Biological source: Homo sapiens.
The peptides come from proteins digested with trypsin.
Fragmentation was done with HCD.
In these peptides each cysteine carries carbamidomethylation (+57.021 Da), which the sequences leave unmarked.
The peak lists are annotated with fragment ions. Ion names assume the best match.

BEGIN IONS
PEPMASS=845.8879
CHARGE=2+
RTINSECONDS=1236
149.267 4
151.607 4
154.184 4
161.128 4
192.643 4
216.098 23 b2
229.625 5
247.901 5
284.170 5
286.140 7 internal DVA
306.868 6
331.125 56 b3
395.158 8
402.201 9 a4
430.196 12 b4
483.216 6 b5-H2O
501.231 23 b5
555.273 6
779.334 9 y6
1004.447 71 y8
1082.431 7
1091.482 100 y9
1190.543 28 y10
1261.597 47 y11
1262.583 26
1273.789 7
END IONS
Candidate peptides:
1. SQDVAVSPQQ(deam)QQCSK - 35%
2. SQDVAVSPQQQ(deam)QCSK - 30%
3. SQDVAVSPQQQQ(deam)CSK - 25%
Positional isomers that this scan does not fully resolve.
Source protein: Enhancer of mRNA-decapping protein 3 (EDC3, Q96F86); Protein positions: 125-139; Protein's organism: Homo sapiens; Precursor neutral mass: 1689.761 Da